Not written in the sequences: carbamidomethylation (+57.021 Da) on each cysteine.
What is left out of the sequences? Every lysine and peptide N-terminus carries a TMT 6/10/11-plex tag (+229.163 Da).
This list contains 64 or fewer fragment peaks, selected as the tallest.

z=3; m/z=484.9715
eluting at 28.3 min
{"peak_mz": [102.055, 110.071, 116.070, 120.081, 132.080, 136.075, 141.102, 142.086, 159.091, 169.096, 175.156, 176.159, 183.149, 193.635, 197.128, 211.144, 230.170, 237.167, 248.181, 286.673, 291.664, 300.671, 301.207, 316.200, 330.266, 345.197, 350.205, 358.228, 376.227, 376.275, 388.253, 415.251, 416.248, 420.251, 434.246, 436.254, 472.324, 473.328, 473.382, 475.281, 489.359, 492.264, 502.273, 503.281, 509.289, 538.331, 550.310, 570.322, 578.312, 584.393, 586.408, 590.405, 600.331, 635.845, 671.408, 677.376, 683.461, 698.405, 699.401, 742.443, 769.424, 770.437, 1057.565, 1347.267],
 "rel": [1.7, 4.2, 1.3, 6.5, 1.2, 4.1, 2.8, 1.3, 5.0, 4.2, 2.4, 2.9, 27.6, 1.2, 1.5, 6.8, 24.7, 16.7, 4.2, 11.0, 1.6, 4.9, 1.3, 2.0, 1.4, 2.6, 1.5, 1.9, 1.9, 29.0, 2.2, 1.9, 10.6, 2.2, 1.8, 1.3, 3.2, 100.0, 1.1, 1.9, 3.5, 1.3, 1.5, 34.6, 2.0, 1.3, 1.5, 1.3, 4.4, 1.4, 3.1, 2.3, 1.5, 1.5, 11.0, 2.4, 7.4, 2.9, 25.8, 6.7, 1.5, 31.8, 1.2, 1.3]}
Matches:
#1 WSPVAPLPK	99%
Formula: C65[13C]8H115N13[15N]2O15; Theoretical neutral mass: 1451.8906 Da; Error: +1.4 ppm; Bonds covered: 8 of 8; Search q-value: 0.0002; Organism: Gallus gallus; Precursor neutral mass: 1451.893 Da; Residues whose order the peaks leave open: none
Assigned peaks: y2 at 473.328; b2 at 503.281; b5 at 770.437; y1 at 376.275; PL-CO internal at 183.149; b4 at 699.401; whole tag at 230.170; y2++ at 237.167; a4 at 671.408; b1 at 416.248; y4 at 683.461; PL internal at 211.144; a5 at 742.443; imm(W) at 159.091; AP internal at 169.096; y3 at 586.408; AP-CO internal at 141.102; a1 at 388.253; a2 at 475.281; PV internal at 197.128; b3 at 600.331

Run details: This one is from Gallus gallus. The sample: strain: specific-pathogen-free chicken; material: bursa of Fabricius; fraction: 5. The enzyme used for digestion was trypsin. Acquired on Q Exactive Plus with HCD.